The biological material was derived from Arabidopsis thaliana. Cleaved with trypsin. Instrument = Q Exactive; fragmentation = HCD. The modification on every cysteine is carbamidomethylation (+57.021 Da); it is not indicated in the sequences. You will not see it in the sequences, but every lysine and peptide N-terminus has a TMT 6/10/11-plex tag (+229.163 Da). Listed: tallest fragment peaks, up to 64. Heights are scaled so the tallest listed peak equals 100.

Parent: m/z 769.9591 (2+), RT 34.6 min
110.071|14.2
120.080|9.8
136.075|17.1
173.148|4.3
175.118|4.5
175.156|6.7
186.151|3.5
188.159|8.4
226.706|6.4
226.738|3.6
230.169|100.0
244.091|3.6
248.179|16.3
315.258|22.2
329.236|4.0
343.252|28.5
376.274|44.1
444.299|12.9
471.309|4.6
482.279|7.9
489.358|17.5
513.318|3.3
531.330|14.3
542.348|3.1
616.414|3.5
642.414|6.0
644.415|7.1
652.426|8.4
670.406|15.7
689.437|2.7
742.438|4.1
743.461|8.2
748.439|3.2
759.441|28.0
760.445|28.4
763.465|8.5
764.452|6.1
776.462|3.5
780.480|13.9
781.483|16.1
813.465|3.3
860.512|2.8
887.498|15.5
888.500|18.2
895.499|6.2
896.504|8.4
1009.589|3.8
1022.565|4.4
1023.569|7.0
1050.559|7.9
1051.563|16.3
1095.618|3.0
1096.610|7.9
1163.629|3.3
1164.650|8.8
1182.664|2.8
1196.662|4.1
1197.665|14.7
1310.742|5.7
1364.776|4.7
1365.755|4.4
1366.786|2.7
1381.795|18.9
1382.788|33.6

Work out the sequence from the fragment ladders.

Converting the precursor at m/z 769.9591 (2+) to neutral mass gives 1537.904 Da.

y ions in order from the C-terminus, measured from water plus a proton (19.018):
y1 376.274: +357.256 = K(+229.16)
y2 489.358: +113.084 = L/I
y3 652.426: +163.068 = Y
y4 780.480: +128.054 = Q
y5 895.499: +115.019 = D
y7 1095.618: +200.119 = possibly L/I + S, or T + V
y8 1196.662: +101.044 = T
From the last y ion to the whole peptide (MH+): 342.25 = L/I with the terminal +229.16

b-ion ladder, read starting at the N-terminus, from a single proton (1.007):
b1 343.252: +342.245 = L/I with the terminal +229.16
b2 444.299: +101.047 = T
b3 531.330: +87.031 = S
b4 644.415: +113.085 = L/I
b5 759.441: +115.026 = D
b6 887.498: +128.057 = Q
b7 1050.559: +163.061 = Y
Delta mass, final b ion to full peptide (MH+ minus water): 470.34 = possibly K(+229.16) + L/I

The matched sequence, LTSLDQYIK, has a theoretical mass of 1537.912 Da. Caveat: nothing in these steps tells L from I.

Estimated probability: 99%
Interpreted peaks:
mz,ion
136.075,immonium Y
230.169,cleaved tag
315.258,a1
343.252,b1
376.274,y1
444.299,b2
489.358,y2
513.318,b3-H2O
531.330,b3
616.414,a4
644.415,b4
652.426,y3
759.441,b5
780.480,y4
887.498,b6
895.499,y5
1022.565,a7
1050.559,b7
1095.618,y7
1196.662,y8